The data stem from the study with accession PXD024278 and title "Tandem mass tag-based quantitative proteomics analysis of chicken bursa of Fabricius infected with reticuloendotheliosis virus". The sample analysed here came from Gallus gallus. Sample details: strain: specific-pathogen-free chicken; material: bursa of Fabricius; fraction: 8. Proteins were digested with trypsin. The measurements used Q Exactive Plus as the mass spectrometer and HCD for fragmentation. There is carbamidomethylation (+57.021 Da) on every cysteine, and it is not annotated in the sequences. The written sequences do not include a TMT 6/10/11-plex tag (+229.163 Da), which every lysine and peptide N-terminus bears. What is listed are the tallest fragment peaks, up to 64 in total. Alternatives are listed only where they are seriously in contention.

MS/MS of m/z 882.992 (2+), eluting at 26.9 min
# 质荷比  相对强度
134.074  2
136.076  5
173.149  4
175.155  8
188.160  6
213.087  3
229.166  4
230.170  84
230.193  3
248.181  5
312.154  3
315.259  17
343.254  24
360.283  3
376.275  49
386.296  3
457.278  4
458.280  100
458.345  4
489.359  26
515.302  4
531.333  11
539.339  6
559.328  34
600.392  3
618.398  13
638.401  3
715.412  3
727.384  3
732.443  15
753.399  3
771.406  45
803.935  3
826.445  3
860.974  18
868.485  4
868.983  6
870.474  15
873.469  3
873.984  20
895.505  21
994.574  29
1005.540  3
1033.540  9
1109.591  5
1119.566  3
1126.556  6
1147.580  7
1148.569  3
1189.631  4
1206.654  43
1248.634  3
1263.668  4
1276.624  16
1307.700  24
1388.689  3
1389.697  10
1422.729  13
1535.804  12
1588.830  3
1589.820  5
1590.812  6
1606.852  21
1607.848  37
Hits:
- LDTPDVYNELK [0.99]
PTMs: only the fixed ones | Calculated monoisotopic mass: 1763.9711 Da | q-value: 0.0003 | From protein: Tripeptidyl-peptidase 2 (TPP2, A0A1D5P774) | Position in protein: 1105-1115 | Protein's organism: Gallus gallus | Order not shown by the fragments: none
Labelled peaks: 376.28 y1; 489.36 y2; 618.40 y3; 732.44 y4; 895.51 y5; 994.57 y6; 1109.59 y7; 1206.65 y8; 1307.70 y9; 1422.73 y10; 343.25 b1; 458.28 b2; 559.33 b3; 771.41 b5; 870.47 b6; 1033.54 b7; 1147.58 b8; 1276.62 b9; 1389.70 b10; 600.39 y3-H2O; 715.41 y4-NH3; 1189.63 y8-NH3; 753.40 b5-H2O; 315.26 a1; 531.33 a3; 1005.54 a7; 1248.63 a9; 873.98 parent-H2O++; 213.09 internal PD; 312.15 internal PDV; 136.08 immonium Y; 230.17 intact tag